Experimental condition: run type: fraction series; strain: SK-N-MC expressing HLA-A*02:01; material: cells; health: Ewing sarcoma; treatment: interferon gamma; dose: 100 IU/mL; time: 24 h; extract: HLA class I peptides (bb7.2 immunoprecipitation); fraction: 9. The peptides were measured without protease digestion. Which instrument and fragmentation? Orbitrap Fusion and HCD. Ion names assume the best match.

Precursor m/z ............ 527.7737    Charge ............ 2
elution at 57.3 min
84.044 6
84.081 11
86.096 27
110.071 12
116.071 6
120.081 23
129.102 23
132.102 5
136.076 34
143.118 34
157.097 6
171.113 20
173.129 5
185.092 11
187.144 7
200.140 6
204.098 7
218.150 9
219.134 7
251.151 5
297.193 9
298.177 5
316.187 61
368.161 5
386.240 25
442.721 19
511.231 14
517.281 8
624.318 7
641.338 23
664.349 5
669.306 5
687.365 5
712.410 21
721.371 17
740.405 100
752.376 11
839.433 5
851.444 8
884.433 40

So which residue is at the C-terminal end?
A (alanine).

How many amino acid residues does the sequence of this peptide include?
10 residues.

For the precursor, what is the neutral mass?
1053.533 Da, calculated as (m/z − 1.00728) × 2.

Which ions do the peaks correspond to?
218.15 [y(2)] | 386.24 [y(4)] | 517.28 [y(5)] | 664.35 [y(6)] | 721.37 [y(7)] | 884.43 [y(8)] | 442.72 [y(8)++] | 171.11 [b(2)] | 669.31 [b(6)] | 200.14 [y(2)-H2O] | 143.12 [a(2)] | 297.19 [internal PAK] | 368.16 [internal YGF] | 84.08 [Imm-K-NH3] | 120.08 [Imm-F] | 136.08 [Imm-Y]

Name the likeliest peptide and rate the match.
  AVYGFMPAKA (0.99)

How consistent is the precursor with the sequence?
Using the theoretical m/z of 527.7731, one obtains an error of +1.1 ppm.

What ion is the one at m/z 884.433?
The peak at m/z 884.433 is assigned to y(8), which represents the last 8 residues (YGFMPAKA), charge 1+.